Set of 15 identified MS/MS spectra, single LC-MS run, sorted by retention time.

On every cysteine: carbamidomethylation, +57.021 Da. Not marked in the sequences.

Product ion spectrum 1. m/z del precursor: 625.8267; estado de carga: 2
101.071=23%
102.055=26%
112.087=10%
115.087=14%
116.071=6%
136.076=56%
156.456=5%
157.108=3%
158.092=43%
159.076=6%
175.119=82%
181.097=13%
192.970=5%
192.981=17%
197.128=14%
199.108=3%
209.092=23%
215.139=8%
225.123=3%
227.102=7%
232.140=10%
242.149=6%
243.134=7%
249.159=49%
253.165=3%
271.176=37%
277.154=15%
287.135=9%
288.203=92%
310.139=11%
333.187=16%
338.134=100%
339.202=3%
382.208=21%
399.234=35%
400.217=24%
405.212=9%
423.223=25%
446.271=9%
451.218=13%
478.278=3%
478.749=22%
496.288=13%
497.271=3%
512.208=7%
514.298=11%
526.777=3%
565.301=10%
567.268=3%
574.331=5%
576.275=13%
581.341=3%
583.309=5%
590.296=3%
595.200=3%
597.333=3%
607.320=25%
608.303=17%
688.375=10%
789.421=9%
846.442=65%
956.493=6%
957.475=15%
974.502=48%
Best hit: YLQGTNQITGR [very high]
Chemical formula: C53H87N17O18
Intensity explained: 49%
Order not fixed by the main ion series: Y1-L2
What each peak is:
mz,ion
101.071,imm Q
112.087,imm R-NH3
136.076,imm Y
157.108,y1-H2O+
158.092,y1-NH3+
159.076,internal-GT
175.119,y1+
197.128,internal-IT-H2O
215.139,internal-IT
232.140,y2+
242.149,internal-LQ
249.159,a2+
277.154,b2+
287.135,internal-QGT
333.187,y3+
400.217,internal-LQGT
405.212,b3+
446.271,y4+
478.749,y9-H2O++
574.331,y5+
688.375,y6+
789.421,y7+
846.442,y8+
956.493,y9-H2O+
957.475,y9-NH3+
974.502,y9+

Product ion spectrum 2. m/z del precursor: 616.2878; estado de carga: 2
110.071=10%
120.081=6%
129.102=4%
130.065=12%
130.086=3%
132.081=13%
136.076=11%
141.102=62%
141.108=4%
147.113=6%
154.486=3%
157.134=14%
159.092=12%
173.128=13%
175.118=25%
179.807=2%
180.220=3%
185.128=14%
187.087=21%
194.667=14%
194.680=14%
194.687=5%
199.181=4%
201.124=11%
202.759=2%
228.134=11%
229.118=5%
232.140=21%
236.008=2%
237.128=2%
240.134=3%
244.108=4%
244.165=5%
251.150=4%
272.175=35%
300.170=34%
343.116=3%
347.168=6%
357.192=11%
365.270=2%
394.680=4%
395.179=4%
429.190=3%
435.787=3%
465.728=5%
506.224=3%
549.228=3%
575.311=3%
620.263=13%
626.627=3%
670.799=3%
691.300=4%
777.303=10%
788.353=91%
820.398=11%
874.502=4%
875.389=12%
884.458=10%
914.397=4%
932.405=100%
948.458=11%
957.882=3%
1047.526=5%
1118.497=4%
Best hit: LWGSPAASDDGR [very high]
Chemical formula: C52H78N16O19
Intensity explained: 51%
Order not fixed by the main ion series: L1-W2, S8-D9
What each peak is:
mz,ion
159.092,imm W
175.118,y1+
232.140,y2+
240.134,internal-PAA
244.108,internal-WG
272.175,a2+
300.170,b2+
347.168,y3+
357.192,b3+
394.680,y8++
429.190,y9-H2O++
549.228,y5+
620.263,y6+
691.300,y7+
788.353,y8+
875.389,y9+
914.397,y10-H2O+
932.405,y10+

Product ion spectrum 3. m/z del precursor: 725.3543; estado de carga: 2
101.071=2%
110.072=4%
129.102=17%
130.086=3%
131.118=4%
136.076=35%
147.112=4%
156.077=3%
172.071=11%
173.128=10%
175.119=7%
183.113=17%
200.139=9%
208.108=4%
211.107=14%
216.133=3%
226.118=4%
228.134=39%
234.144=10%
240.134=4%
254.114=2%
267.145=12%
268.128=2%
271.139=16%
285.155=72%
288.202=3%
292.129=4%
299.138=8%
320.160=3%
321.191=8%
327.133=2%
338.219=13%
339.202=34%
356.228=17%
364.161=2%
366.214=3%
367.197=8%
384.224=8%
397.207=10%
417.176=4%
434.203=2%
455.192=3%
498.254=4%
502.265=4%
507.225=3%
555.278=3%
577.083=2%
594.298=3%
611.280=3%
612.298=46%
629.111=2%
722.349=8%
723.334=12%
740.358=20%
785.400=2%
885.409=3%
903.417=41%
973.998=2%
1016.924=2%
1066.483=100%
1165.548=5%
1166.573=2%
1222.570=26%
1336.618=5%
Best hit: LNGVYYQGGTYSK [very high]
Chemical formula: C66H96N16O21
Intensity explained: 80%
Order not fixed by the main ion series: none
What each peak is:
mz,ion
101.071,imm Q
129.102,y1-H2O+
130.086,y1-NH3+
136.076,imm Y
147.112,y1+
172.071,internal-NG
200.139,a2+
211.107,b2-NH3+
216.133,y2-H2O+
228.134,b2+
234.144,y2+
267.145,b3-H2O+
268.128,b3-NH3+
271.139,internal-NGV
285.155,b3+
292.129,internal-YQ
299.138,internal-YY-CO
320.160,internal-GVY
327.133,internal-YY
356.228,a4+
366.214,b4-H2O+
367.197,b4-NH3+
384.224,b4+
397.207,y3+
434.203,internal-NGVY
455.192,internal-YYQ
498.254,y4+
555.278,y5+
612.298,y6+
722.349,y7-H2O+
723.334,y7-NH3+
740.358,y7+
885.409,y8-H2O+
903.417,y8+
1066.483,y9+
1165.548,y10+
1222.570,y11+
1336.618,y12+

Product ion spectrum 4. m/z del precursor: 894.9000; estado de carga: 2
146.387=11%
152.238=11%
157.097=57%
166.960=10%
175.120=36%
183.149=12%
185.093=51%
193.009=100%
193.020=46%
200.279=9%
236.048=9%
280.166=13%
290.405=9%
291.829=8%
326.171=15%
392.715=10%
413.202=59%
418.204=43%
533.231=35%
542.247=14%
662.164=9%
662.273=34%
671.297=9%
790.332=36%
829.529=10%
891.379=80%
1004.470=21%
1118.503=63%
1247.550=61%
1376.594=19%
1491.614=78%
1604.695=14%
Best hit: SPLDEENLTQEN[Deamidated]QDR [high]
Chemical formula: C71H113N21O33
Intensity explained: 74%
Order not fixed by the main ion series: S1-P2, Q13-D14
What each peak is:
mz,ion
157.097,a2+
175.120,y1+
185.093,b2+
280.166,b3-H2O+
326.171,internal-PLD
413.202,b4+
418.204,y3+
533.231,y4+
542.247,b5+
662.273,y5+
671.297,b6+
790.332,y6+
891.379,y7+
1004.470,y8+
1118.503,y9+
1247.550,y10+
1376.594,y11+
1491.614,y12+
1604.695,y13+

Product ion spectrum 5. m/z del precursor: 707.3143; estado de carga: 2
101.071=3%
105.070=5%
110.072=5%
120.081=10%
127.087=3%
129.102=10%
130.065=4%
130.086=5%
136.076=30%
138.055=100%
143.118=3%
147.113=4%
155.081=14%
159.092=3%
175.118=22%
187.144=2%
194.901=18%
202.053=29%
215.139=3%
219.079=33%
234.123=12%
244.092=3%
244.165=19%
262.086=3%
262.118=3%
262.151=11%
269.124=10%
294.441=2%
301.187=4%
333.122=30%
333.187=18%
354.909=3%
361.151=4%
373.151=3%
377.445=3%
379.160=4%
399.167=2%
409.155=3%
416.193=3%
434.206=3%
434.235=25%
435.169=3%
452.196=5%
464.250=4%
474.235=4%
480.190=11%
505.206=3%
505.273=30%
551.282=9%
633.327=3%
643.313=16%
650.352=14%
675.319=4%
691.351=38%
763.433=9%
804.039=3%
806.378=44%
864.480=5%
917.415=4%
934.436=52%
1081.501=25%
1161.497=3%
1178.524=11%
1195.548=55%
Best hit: AM[Oxidation]NFQDWATASR [very high]
Chemical formula: C60H88N18O20S
Intensity explained: 59%
Order not fixed by the main ion series: A1-M2
What each peak is:
mz,ion
101.071,imm Q
120.081,imm F
155.081,b2-CH4SO+
159.092,imm W
175.118,y1+
219.079,b2+
234.123,internal-NF-CO
244.092,internal-QD
262.086,internal-M[Oxidation]N
262.118,internal-NF
262.151,y2+
269.124,b3-CH4SO+
333.122,b3+
333.187,y3+
373.151,internal-DWA
409.155,internal-M[Oxidation]NF
416.193,b4-CH4SO+
434.235,y4+
452.196,a4+
480.190,b4+
505.206,internal-NFQD
505.273,y5+
691.351,y6+
806.378,y7+
917.415,y8-NH3+
934.436,y8+
1081.501,y9+
1178.524,y10-NH3+
1195.548,y10+

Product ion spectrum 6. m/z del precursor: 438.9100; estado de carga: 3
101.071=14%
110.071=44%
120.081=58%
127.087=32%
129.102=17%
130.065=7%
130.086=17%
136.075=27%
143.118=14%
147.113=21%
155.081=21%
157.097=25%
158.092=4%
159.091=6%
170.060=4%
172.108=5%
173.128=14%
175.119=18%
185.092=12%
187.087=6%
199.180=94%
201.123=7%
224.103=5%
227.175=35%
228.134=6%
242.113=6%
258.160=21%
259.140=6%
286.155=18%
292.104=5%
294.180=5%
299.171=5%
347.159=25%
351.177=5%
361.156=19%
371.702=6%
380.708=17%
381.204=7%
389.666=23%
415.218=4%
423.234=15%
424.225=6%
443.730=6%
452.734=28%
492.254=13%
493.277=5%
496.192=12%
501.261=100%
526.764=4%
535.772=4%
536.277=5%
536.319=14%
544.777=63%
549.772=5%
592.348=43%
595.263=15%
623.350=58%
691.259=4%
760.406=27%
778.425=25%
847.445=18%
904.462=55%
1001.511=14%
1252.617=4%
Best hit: LLSPGSHSLFTR [very high]
Chemical formula: C59H95N17O17
Intensity explained: 68%
Order not fixed by the main ion series: F10-T11
What each peak is:
mz,ion
110.071,imm H
120.081,imm F
127.087,internal-PG-CO
155.081,internal-PG
157.097,internal-SP-CO
158.092,y1-NH3+
173.128,internal-LS-CO
175.119,y1+
185.092,internal-SP
199.180,a2+
201.123,internal-LS
224.103,internal-SPG-H2O
227.175,b2+
242.113,internal-SPG
259.140,y2-NH3+
371.702,y6-H2O++
380.708,y6++
381.204,b8-H2O++
415.218,y7-H2O++
423.234,y3+
424.225,y7++
443.730,y8-H2O++
452.734,y8++
492.254,y9-H2O++
501.261,y9++
535.772,y10-H2O++
536.277,y10-H2O++ iso1
536.319,y4+
544.777,y10++
623.350,y5+
760.406,y6+
847.445,y7+
904.462,y8+
1001.511,y9+

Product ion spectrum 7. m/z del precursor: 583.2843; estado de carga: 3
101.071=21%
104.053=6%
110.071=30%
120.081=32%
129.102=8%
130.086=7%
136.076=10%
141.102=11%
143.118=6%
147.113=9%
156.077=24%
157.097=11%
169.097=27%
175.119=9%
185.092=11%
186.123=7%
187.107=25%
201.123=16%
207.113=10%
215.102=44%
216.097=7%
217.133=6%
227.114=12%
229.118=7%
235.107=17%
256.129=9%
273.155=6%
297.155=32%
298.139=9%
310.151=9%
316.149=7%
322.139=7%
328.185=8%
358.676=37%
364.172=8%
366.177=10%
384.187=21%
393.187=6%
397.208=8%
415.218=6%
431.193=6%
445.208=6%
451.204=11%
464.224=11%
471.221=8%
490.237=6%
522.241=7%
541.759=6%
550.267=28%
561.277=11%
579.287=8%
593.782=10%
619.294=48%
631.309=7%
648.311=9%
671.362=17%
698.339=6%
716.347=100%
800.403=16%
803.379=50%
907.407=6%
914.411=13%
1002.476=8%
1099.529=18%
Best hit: VDLSFSPAQSPPASHAH [very high]
Chemical formula: C77H114N22O25
Intensity explained: 84%
Order not fixed by the main ion series: V1-D2, A8-Q9
What each peak is:
mz,ion
101.071,imm Q
110.071,imm H
120.081,imm F
141.102,internal-PA-CO
156.077,y1+
157.097,internal-SP-CO
169.097,internal-PA
185.092,internal-SP
187.107,a2+
201.123,internal-LS
207.113,internal-SF-CO
215.102,b2+
216.097,internal-QS
227.114,y2+
229.118,internal-DL
235.107,internal-SF
256.129,internal-SPA
297.155,internal-PAQ
298.139,internal-DLS-H2O
310.151,y6++
316.149,internal-DLS
322.139,internal-SFS
328.185,b3+
358.676,y7++
364.172,y3+
384.187,internal-SPAQ
393.187,y8-H2O++
397.208,b4-H2O+
415.218,b4+
451.204,y4+
464.224,internal-PASHA
490.237,internal-PPASH
522.241,y5+
541.759,y11-NH3++
550.267,y11++
561.277,internal-PPASHA
593.782,y12++
619.294,y6+
631.309,b6-H2O+
698.339,y7-H2O+
716.347,y7+
803.379,y8+
914.411,y9-NH3+
1002.476,y10+
1099.529,y11+

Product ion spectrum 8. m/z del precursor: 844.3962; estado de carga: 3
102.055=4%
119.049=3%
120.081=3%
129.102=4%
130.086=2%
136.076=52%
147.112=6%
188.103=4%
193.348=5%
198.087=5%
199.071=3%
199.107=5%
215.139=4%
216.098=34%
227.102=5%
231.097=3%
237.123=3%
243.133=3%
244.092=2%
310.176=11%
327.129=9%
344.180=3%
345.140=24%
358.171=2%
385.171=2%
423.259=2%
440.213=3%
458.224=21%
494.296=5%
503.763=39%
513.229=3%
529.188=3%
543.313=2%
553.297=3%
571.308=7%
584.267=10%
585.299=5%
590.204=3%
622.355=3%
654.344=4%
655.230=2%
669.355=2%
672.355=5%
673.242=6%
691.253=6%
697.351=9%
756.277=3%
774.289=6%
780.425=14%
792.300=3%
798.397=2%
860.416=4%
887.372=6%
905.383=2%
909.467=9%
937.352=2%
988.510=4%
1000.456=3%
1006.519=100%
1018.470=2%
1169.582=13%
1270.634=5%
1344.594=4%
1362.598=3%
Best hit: [Carbamyl]-TEILTGSWSDQTYPEGTQAIYK [high]
Chemical formula: C112H167N27O40
Intensity explained: 73%
Order not fixed by the main ion series: T1-Q11, G16-T17
What each peak is:
mz,ion
102.055,imm E
129.102,y1-H2O+
130.086,y1-NH3+
136.076,imm Y
147.112,y1+
199.107,internal-PE-CO
215.139,internal-LT
216.098,internal-DQ-CO
227.102,internal-PE
243.133,internal-EI
244.092,internal-DQ
310.176,y2+
327.129,internal-DQT-H2O
345.140,internal-DQT
358.171,internal-GTQA
385.171,internal-PEGT
423.259,y3+
494.296,y4+
503.763,y9++
513.229,internal-PEGTQ
584.267,internal-PEGTQA
585.299,y10++
622.355,y5+
780.425,y7+
909.467,y8+
988.510,y9-H2O+
1006.519,y9+
1169.582,y10+
1270.634,y11+
1344.594,b12-H2O+

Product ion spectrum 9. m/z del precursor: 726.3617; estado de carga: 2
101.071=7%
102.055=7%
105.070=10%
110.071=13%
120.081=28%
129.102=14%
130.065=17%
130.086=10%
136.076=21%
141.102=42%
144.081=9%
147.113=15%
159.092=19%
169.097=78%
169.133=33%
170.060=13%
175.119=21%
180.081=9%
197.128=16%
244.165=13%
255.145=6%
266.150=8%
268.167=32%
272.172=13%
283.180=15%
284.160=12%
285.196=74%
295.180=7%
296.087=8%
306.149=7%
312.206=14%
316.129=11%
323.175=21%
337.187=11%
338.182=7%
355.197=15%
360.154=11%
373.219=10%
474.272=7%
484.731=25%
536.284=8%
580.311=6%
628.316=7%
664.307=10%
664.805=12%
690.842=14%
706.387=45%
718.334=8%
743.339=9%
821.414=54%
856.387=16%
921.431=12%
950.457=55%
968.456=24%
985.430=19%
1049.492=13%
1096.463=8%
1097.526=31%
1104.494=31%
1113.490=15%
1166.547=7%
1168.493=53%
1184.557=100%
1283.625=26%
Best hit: APVSFEN[Deamidated]GIYTPR [very high]
Chemical formula: C66H98N16O21
Intensity explained: 54%
Order not fixed by the main ion series: G8-I9
What each peak is:
mz,ion
102.055,imm E
120.081,imm F
136.076,imm Y
141.102,a2+
169.097,b2+
169.133,internal-PV-CO
175.119,y1+
197.128,internal-PV
255.145,y2-NH3+
266.150,internal-PVS-H2O
268.167,b3+
272.172,y2+
284.160,internal-PVS
337.187,b4-H2O+
355.197,b4+
373.219,y3+
536.284,y4+
690.842,y12++
706.387,y6+
821.414,y7+
950.457,y8+
1097.526,y9+
1166.547,y10-H2O+
1184.557,y10+
1283.625,y11+

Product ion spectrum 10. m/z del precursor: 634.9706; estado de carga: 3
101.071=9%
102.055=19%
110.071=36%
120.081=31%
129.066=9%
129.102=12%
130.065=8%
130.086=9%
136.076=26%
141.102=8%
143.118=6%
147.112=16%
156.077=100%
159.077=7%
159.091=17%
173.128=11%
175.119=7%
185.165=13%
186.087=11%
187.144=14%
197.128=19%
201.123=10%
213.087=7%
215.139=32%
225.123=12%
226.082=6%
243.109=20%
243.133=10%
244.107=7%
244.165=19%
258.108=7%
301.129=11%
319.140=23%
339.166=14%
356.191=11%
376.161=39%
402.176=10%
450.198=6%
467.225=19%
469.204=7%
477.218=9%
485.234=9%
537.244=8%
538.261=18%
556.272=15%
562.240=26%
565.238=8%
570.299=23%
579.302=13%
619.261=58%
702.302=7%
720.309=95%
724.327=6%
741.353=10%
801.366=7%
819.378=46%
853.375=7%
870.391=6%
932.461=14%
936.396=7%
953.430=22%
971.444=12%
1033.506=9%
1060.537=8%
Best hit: ELNQAGQETLVTGWGYH [very high]
Chemical formula: C84H123N23O28
Intensity explained: 76%
Order not fixed by the main ion series: E1-L2, N3-Q4, G6-Q7
What each peak is:
mz,ion
101.071,imm Q
102.055,a1+
110.071,imm H
129.066,internal-AG
136.076,imm Y
156.077,y1+
159.077,internal-TG
159.091,imm W
173.128,internal-VT-CO
186.087,internal-GQ
201.123,internal-VT
215.139,a2+
225.123,b2-H2O+
243.109,internal-NQ
243.133,b2+
244.107,internal-GW
258.108,internal-QE
301.129,y2-H2O+
319.140,y2+
339.166,b3-H2O+
356.191,internal-LNQ
376.161,y3+
402.176,internal-TGWG
467.225,b4-H2O+
485.234,b4+
538.261,b5-H2O+
556.272,b5+
562.240,y4+
619.261,y5+
702.302,y6-H2O+
720.309,y6+
724.327,b7-NH3+
741.353,b7+
801.366,y7-H2O+
819.378,y7+
853.375,b8-NH3+
870.391,b8+
932.461,y8+
953.430,b9-H2O+
971.444,b9+
1033.506,y9+

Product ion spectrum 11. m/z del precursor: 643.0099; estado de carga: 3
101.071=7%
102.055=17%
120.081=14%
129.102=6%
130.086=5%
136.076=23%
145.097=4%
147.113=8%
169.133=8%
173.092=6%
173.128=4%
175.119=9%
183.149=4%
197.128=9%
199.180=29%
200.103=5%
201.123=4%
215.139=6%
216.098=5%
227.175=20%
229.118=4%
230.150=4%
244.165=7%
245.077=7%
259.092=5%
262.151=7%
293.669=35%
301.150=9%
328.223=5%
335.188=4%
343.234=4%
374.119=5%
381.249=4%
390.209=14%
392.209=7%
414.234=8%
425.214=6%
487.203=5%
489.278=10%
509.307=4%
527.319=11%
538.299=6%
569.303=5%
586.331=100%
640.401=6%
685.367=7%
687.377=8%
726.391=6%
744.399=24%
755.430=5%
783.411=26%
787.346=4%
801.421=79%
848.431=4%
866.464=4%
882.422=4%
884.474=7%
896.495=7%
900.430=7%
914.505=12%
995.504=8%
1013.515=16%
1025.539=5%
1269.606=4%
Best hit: ILTAQLDEELGGTPVQSR [very high]
Chemical formula: C82H139N23O30
Intensity explained: 84%
Order not fixed by the main ion series: A4-Q5
What each peak is:
mz,ion
101.071,imm Q
102.055,imm E
145.097,internal-TA-CO
169.133,internal-PV-CO
173.092,internal-TA
175.119,y1+
197.128,internal-PV
199.180,a2+
200.103,internal-AQ
201.123,internal-LD-CO
215.139,internal-LT
216.098,internal-QS
227.175,b2+
229.118,internal-LD
245.077,internal-DE
259.092,internal-EE
262.151,y2+
293.669,y5++
301.150,internal-TAQ
328.223,b3+
335.188,y6-H2O++
374.119,internal-DEE
381.249,b4-H2O+
390.209,y3+
392.209,y8-H2O++
414.234,internal-LTAQ
487.203,internal-LDEE
489.278,y4+
509.307,b5-H2O+
527.319,b5+
569.303,y5-NH3+
586.331,y5+
640.401,b6+
687.377,y6+
726.391,y7-H2O+
744.399,y7+
755.430,b7+
783.411,y8-H2O+
801.421,y8+
866.464,b8-H2O+
884.474,b8+
896.495,y9-H2O+
914.505,y9+
995.504,b9-H2O+
1013.515,b9+
1025.539,y10-H2O+
1269.606,y12-H2O+

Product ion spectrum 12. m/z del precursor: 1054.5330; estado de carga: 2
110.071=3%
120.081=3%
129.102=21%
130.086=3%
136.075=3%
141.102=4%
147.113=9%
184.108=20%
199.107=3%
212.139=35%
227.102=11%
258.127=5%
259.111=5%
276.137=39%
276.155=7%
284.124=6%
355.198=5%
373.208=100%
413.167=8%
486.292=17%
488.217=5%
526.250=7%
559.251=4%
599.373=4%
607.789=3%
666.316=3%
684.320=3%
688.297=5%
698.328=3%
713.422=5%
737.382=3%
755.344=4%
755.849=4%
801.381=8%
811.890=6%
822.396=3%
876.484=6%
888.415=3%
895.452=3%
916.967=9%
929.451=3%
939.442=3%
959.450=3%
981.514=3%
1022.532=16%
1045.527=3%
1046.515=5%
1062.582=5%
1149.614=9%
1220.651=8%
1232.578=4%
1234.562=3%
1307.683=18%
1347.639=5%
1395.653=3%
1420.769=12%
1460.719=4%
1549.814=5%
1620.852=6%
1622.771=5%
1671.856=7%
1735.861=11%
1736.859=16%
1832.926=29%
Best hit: M[Oxidation]KPDAELSASSVYNLLPEK [very high]
Chemical formula: C92H150N22O32S
Intensity explained: 89%
Order not fixed by the main ion series: M1-K2, P3-D4, S11-V12
What each peak is:
mz,ion
129.102,y1-H2O+
130.086,y1-NH3+
136.075,imm Y
147.113,y1+
199.107,internal-PE-CO
212.139,b2-CH4SO+
227.102,internal-PE
258.127,b2-H2O+
259.111,b2-NH3+
276.137,b2+
276.155,y2+
284.124,internal-PDA
355.198,y3-H2O+
373.208,y3+
413.167,internal-PDAE
486.292,y4+
488.217,b4+
526.250,internal-PDAEL
559.251,b5+
599.373,y5+
607.789,b12-H2O++
688.297,b6+
698.328,b13++
713.422,y6+
737.382,b7-CH4SO+
755.344,b14++
755.849,b14++ iso1
801.381,b7+
811.890,b15++
876.484,y7+
888.415,b8+
895.452,b9-CH4SO+
916.967,b17++
959.450,b9+
1022.532,p-CH4SO++
1045.527,p-H2O++
1062.582,y9+
1149.614,y10+
1220.651,y11+
1232.578,b12+
1307.683,y12+
1395.653,b13+
1420.769,y13+
1549.814,y14+
1620.852,y15+
1622.771,b15+
1671.856,b16-CH4SO+
1735.861,b16+
1736.859,b16+ iso1
1832.926,b17+

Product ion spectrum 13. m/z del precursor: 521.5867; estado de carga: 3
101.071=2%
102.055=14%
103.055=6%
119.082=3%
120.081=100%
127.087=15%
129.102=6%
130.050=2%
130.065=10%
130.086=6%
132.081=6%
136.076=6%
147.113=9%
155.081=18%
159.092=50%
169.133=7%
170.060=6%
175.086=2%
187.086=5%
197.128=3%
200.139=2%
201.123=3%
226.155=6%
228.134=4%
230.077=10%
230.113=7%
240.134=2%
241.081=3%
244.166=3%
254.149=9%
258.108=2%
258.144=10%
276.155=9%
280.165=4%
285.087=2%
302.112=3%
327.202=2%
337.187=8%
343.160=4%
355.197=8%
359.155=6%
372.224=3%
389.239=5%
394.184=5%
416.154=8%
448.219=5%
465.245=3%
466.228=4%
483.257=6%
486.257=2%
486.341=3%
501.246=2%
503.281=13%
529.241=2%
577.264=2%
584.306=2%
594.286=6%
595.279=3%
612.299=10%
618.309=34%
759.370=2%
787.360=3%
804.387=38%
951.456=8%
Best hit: GPVTQEFWDNLEK [very high]
Chemical formula: C71H103N17O23
Intensity explained: 86%
Order not fixed by the main ion series: G1-P2
What each peak is:
mz,ion
101.071,imm Q
102.055,imm E
120.081,imm F
127.087,a2+
129.102,y1-H2O+
130.086,y1-NH3+
147.113,y1+
155.081,b2+
159.092,imm W
169.133,internal-PV-CO
197.128,internal-PV
200.139,internal-NL-CO
201.123,internal-VT
226.155,a3+
228.134,internal-NL
230.077,internal-DN
230.113,internal-TQ
254.149,b3+
258.108,internal-QE
258.144,y2-H2O+
276.155,y2+
302.112,internal-WD
327.202,a4+
337.187,b4-H2O+
343.160,internal-DNL
355.197,b4+
359.155,internal-TQE
389.239,y3+
394.184,y6-NH3++
416.154,internal-WDN
465.245,b5-H2O+
466.228,b5-NH3+
483.257,b5+
486.257,y4-NH3+
503.281,y4+
529.241,internal-WDNL
584.306,a6+
594.286,b6-H2O+
612.299,b6+
618.309,y5+
759.370,b7+
787.360,y6-NH3+
804.387,y6+
951.456,y7+

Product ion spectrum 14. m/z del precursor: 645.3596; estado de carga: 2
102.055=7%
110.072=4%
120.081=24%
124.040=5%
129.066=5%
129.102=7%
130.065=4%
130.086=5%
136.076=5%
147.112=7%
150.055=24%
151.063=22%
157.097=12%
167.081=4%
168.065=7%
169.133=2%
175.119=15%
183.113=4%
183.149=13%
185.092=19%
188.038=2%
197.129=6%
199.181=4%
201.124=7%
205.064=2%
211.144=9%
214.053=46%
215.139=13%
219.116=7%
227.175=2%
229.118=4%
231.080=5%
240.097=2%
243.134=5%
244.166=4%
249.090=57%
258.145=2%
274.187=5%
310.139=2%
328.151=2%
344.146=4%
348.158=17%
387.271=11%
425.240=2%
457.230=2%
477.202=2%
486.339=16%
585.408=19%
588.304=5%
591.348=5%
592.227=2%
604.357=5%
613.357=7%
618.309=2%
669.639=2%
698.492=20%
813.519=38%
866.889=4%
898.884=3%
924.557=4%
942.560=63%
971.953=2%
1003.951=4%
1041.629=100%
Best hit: TM[Oxidation]VEDLVVLVR [very high]
Chemical formula: C56H100N14O18S
Intensity explained: 59%
Order not fixed by the main ion series: T1-M2
What each peak is:
mz,ion
102.055,imm E
175.119,y1+
185.092,b2-CH4SO+
201.124,internal-VE-CO
229.118,internal-VE
231.080,b2-H2O+
249.090,b2+
274.187,y2+
344.146,internal-VED
348.158,b3+
387.271,y3+
457.230,internal-VEDL
477.202,b4+
486.339,y4+
585.408,y5+
592.227,b5+
613.357,p-CH4SO++
698.492,y6+
813.519,y7+
924.557,y8-H2O+
942.560,y8+
1041.629,y9+

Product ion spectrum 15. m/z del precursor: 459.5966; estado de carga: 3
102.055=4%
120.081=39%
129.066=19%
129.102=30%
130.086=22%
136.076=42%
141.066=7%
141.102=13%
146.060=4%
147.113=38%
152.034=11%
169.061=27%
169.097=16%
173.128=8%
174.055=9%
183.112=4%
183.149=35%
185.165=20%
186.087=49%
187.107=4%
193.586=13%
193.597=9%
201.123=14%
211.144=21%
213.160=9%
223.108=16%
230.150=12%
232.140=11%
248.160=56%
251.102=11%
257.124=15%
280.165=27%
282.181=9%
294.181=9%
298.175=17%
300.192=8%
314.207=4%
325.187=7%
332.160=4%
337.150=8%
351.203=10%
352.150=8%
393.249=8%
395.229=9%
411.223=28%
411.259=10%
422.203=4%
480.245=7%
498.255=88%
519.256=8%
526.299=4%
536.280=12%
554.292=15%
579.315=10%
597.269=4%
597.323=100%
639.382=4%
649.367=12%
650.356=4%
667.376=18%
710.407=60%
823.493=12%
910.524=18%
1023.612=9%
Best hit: GQAPLSLLVSYTK [very high]
Chemical formula: C63H105N15O19
Intensity explained: 83%
Order not fixed by the main ion series: G1-Q2
What each peak is:
mz,ion
129.102,y1-H2O+
130.086,y1-NH3+
136.076,imm Y
141.102,internal-AP-CO
147.113,y1+
169.061,b2-NH3+
169.097,internal-AP
173.128,internal-LS-CO
183.112,internal-LS-H2O
183.149,internal-PL-CO
185.165,internal-LV-CO
186.087,b2+
187.107,internal-VS
201.123,internal-LS
211.144,internal-PL
213.160,internal-LV
223.108,internal-SY-CO
230.150,y2-H2O+
248.160,y2+
251.102,internal-SY
257.124,b3+
280.165,internal-PLS-H2O
282.181,internal-APL
298.175,internal-PLS
300.192,internal-LVS
314.207,internal-LSL
337.150,b4-NH3+
352.150,internal-SYT
411.223,y3+
411.259,internal-PLSL
480.245,y4-H2O+
498.255,y4+
526.299,a6+
536.280,b6-H2O+
554.292,b6+
579.315,y5-H2O+
597.323,y5+
639.382,a7+
649.367,b7-H2O+
650.356,b7-NH3+
667.376,b7+
710.407,y6+
823.493,y7+
910.524,y8+
1023.612,y9+

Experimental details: This sample is of Homo sapiens origin. Conditions of this sample: extract: depleted plasma, basic reversed-phase peptide fraction; fraction: 8. How were the ions fragmented? By HCD.